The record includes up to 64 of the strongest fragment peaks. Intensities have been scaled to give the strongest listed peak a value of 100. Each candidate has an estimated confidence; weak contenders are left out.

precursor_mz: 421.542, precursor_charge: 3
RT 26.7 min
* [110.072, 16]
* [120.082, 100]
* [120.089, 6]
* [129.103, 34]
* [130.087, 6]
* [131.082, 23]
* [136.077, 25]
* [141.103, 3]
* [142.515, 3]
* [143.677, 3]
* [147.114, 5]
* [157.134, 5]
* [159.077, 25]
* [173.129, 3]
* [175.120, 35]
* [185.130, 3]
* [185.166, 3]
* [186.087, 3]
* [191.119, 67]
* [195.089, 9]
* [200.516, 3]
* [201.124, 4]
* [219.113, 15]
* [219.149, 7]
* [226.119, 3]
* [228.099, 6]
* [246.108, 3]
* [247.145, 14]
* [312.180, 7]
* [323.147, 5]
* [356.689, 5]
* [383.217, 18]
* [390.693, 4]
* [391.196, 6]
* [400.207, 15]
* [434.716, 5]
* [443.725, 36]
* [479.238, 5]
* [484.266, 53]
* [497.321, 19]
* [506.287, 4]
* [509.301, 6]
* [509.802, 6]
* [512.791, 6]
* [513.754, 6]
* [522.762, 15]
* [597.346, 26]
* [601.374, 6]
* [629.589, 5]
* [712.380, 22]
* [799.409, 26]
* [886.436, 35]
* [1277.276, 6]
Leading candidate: AFSASSN(deam)LTAHR (prob. 99%)
Modified residues: deamidation on N7
Molecular formula: C53H83N17O19
Theoretical neutral mass: 1261.6051 Da
Cleavages seen: 10 of 11
Protein match: Zinc finger protein 317 (ZNF317, Q96PQ6)
Protein positions: 454-465
Observed mass: 1261.604 Da
Stretches of unproven order: A1-F2
Fragment annotation: 175.120 is y1+ +R | 312.180 is y2+ +H | 383.217 is y3+ +A | 484.266 is y4+ +T | 597.346 is y5+ +L | 712.380 is y6+ +N(deam) | 356.689 is y6++ | 799.409 is y7+ +S | 400.207 is y7++ | 886.436 is y8+ +S | 443.725 is y8++ | 479.238 is y9++ +A | 522.762 is y10++ +S | 219.113 is b2+ +AF | 391.196 is y7-H2O++ | 434.716 is y8-H2O++ | 513.754 is y10-H2O++ | 191.119 is a2+ | 131.082 is internal-SA-CO | 159.077 is internal-SA | 228.099 is internal-SAS-H2O | 246.108 is internal-SAS | 110.072 is H immonium | 120.082 is F immonium

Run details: Organism(s): Homo sapiens. Digestion was done with trypsin. Fragmentation method: HCD.